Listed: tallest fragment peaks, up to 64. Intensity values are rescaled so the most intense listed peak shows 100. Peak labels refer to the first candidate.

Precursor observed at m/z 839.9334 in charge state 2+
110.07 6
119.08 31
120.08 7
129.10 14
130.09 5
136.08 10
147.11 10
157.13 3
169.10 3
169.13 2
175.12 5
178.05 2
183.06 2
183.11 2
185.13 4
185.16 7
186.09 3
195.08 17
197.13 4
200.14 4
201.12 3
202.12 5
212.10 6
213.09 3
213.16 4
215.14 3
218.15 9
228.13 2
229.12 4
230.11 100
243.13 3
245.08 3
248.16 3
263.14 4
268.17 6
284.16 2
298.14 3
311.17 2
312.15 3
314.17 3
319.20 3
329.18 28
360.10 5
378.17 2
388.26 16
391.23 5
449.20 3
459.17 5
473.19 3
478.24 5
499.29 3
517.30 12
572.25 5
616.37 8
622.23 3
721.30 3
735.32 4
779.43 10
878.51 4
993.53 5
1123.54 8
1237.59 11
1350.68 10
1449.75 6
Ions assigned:
ion	m/z
b2	230.11
b3	329.18
y4	388.26
y1-H2O	129.10
y5	517.30
y11	1237.59
Imm-Y	136.08
y7	779.43
y1	147.11
y12	1350.68
y2	218.15
y6	616.37
internal-VL-CO	185.16
b2-H2O	212.10
y13	1449.75
internal-DEDV	459.17
y1-NH3	130.09
y9	993.53
internal-DED	360.10
a2	202.12
internal-IA	185.13
internal-VL	213.16
y8	878.51
internal-VY	263.14
y2-H2O	200.14
internal-LD	229.12
internal-IA-CO	157.13
b2-NH3	213.09
b3-NH3	312.15
internal-DE	245.08
y2-NH3	201.12
internal-LDED	473.19
y5-H2O	499.29
internal-YVEG	449.20
internal-DVY	378.17
internal-QV	228.13
b3-H2O	311.17
Call: TQVLDEDVYVEGIAK
Certainty: 0.99
PTMs: none; Formula: C74H119N17O27; Calculated monoisotopic mass: 1677.8461 Da; Bonds covered: 11 of 14

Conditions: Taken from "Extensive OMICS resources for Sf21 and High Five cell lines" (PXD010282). The study's record names Spodoptera frugiperda and Trichoplusia ni. Proteins were cut into peptides with trypsin. Peaks come from MaxQuant's processed lists, in which most multiply charged fragments are given as 1+.